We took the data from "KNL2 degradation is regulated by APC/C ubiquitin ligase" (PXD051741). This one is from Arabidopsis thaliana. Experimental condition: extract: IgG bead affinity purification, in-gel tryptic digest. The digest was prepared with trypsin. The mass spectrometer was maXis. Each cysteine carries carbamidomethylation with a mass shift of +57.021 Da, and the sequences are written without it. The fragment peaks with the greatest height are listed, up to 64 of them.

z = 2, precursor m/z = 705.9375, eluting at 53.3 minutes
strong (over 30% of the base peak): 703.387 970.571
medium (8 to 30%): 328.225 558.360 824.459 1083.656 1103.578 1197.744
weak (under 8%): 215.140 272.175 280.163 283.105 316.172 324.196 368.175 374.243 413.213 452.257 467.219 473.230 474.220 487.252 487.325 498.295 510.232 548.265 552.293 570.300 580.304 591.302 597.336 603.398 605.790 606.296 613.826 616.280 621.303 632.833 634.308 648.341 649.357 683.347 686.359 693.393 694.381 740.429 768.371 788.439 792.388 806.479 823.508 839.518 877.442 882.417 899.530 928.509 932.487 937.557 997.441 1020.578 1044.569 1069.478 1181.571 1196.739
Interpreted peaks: 374.243 = y3 | 487.325 = y4 | 558.360 = y5 | 899.530 = y8 | 970.571 = y9 | 1083.656 = y10 | 1196.739 = y11 | 215.140 = b2 | 328.225 = b3 | 740.429 = b7 | 413.213 = internal IANN | 1197.744 = y11 M+1
Shortlist:
1. TILIANNIALLNK: high
Modified residues: none; Molecular formula: C64H115N17O18; Theoretical neutral mass: 1409.8606 Da; Error: -0.1 ppm; Bonds covered: 8 of 12; Measured neutral mass: 1409.860 Da